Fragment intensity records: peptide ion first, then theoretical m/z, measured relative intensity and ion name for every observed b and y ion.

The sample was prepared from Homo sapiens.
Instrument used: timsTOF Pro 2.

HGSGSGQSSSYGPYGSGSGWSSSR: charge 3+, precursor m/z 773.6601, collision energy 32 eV
262.151   27 = y2 | 311.651   38 = y5^2 | 339.141   23 = b4 | 349.183   17 = y3 |
412.188   9 = y8^2 | 426.173   35 = b5 | 436.215   36 = y4 | 436.678   31 = b10^2 |
483.195   33 = b6 | 484.215   37 = y10^2 | 518.210   79 = b11^2 | 546.721   63 = b12^2 |
595.247   26 = b13^2 | 611.253   40 = b7 | 614.273   92 = y12^2 | 622.294   49 = y5 |
642.784   85 = y13^2 | 676.779   57 = b14^2 | 679.316   38 = y6 | 698.285   9 = b8 |
705.289   20 = b15^2 | 724.315   27 = y14^2 | 748.805   22 = b16^2 | 766.348   23 = y7 |
767.831   20 = y15^2 | 777.316   21 = b17^2 | 785.317   42 = b9 | 811.348   20 = y16^2 |
820.832   21 = b18^2 | 823.369   100 = y8 | 854.864   18 = y17^2 | 872.349   33 = b10 |
910.401   60 = y9 | 918.893   31 = y18^2 | 942.383   34 = b20^2 | 967.423   28 = y10 |
985.899   27 = b21^2 | 1035.413   44 = b11 | 1092.434   56 = b12 | 1130.486   19 = y11 |
1227.539   33 = y12 | 1284.560   29 = y13 | 1352.550   16 = b14 | 1447.624   14 = y14 |
1534.656   20 = y15 | 1553.625   21 = b17

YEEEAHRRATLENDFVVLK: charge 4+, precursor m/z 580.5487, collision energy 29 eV
260.197   67 = y2 | 293.113   45 = b2 | 359.265   76 = y3 | 458.334   99 = y4 |
571.771   81 = b9^2 | 605.402   52 = y5 | 622.294   100 = b10^2 | 678.836   19 = b11^2 |
720.429   67 = y6 | 743.358   52 = b12^2 | 800.379   55 = b13^2 | 834.472   21 = y7 |
857.893   56 = b14^2 | 915.396   48 = b7 | 931.427   65 = b15^2 | 949.516   48 = y16^2 |
980.961   76 = b16^2 | 1030.495   69 = b17^2

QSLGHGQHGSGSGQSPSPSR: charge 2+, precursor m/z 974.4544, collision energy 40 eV
359.204   65 = y3 | 523.262   100 = b5 | 543.289   67 = y5 | 630.321   54 = y6 |
708.342   73 = b7 | 845.401   52 = b8 | 1240.567   55 = y13 | 1425.646   24 = y15

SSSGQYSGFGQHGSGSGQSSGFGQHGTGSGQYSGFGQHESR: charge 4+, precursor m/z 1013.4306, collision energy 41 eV
319.125   54 = b4 | 447.183   86 = b5 | 459.215   75 = y8^2 | 610.247   46 = b6 |
612.257   96 = b12^2 | 656.311   42 = y5 | 712.795   100 = b15^2 | 713.333   26 = y6 |
754.300   51 = b8 | 827.864   84 = y16^2 | 860.401   27 = y7 | 901.369   46 = b9 |
917.422   53 = y8 | 988.933   64 = y19^2 | 1004.454   42 = y9 | 1086.449   62 = b11 |
1090.978   60 = y21^2 | 1178.010   58 = y23^2 | 1223.508   19 = b12 | 1442.599   56 = b31^2

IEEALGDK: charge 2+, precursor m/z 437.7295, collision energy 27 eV
243.134   43 = b2 | 262.140   22 = y2 | 319.161   39 = y3 | 432.245   100 = y4 |
443.214   31 = b4 | 503.282   65 = y5 | 632.325   32 = y6 | 761.368   28 = y7

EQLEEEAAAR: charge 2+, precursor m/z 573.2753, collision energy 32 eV
246.156   10 = y2 | 258.108   16 = b2 | 317.193   18 = y3 | 371.193   5 = b3 |
388.230   17 = y4 | 500.235   18 = b4 | 517.273   34 = y5 | 646.315   80 = y6 |
758.320   8 = b6 | 775.358   70 = y7 | 829.357   11 = b7 | 888.442   100 = y8 |
900.395   7 = b8

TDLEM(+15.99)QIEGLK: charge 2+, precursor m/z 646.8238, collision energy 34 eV
260.197   33 = y2 | 317.218   36 = y3 | 330.166   71 = b3 | 446.261   27 = y4 |
459.209   17 = b4 | 559.345   52 = y5 | 606.244   32 = b5 | 687.404   63 = y6 |
734.303   44 = b6 | 834.439   100 = y7 | 963.482   78 = y8 | 976.429   5 = b8 |
1033.451   5 = b9 | 1076.566   30 = y9 | 1146.535   17 = b10 | 1191.593   57 = y10

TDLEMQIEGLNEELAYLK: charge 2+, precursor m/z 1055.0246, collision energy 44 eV
423.260   100 = y3 | 459.209   83 = b4 | 494.297   35 = y4 | 590.249   56 = b5 |
607.381   14 = y5 | 718.308   69 = b6 | 736.424   40 = y6 | 831.392   46 = b7 |
865.467   24 = y7 | 960.434   42 = b8 | 979.509   8 = y8 | 1017.456   42 = b9 |
1130.540   35 = b10 | 1149.615   48 = y10 | 1278.658   30 = y11 | 1391.742   16 = y12 |
1650.841   24 = y14